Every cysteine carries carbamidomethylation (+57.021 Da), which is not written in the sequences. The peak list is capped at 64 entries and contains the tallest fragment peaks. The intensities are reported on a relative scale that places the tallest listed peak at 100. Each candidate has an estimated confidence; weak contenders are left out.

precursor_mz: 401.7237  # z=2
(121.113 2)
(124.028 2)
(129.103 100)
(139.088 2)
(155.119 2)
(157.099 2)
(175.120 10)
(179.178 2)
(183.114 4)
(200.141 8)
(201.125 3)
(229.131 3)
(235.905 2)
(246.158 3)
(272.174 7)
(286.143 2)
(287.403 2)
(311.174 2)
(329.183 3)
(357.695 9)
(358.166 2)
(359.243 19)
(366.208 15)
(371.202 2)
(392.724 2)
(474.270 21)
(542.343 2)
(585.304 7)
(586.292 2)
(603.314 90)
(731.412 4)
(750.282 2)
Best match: AKEDLAR
Probability: 0.99
Mods: none; Molecular formula: C33H59N11O12; Theoretical neutral mass: 801.4345 Da; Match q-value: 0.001; Precursor neutral mass: 801.433 Da; Order not shown by the fragments: none
Matched peaks:
175.120	y1
183.114	b2-NH3
200.141	b2
229.131	y2-NH3
246.158	y2
311.174	b3-H2O
329.183	b3
357.695	y6-NH3(2+)
358.166	int EDL
359.243	y3
366.208	y6(2+)
392.724	precursor-H2O(2+)
474.270	y4
585.304	y5-H2O
586.292	y5-NH3
603.314	y5
731.412	y6

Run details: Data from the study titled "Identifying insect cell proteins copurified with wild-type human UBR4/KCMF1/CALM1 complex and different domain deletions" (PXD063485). Source species: Trichoplusia ni. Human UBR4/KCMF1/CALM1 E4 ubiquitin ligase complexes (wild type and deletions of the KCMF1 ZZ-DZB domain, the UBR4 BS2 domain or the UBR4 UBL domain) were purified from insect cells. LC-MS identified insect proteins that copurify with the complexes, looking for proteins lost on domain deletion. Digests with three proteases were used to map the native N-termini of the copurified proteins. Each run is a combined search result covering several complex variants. Sample conditions: strain: High Five cells; material: purified recombinant human UBR4/KCMF1/CALM1 complex with copurified insect proteins; extract: HisTrap affinity and size-exclusion purification. Digested with trypsin. Setup: Orbitrap Exploris 480, HCD.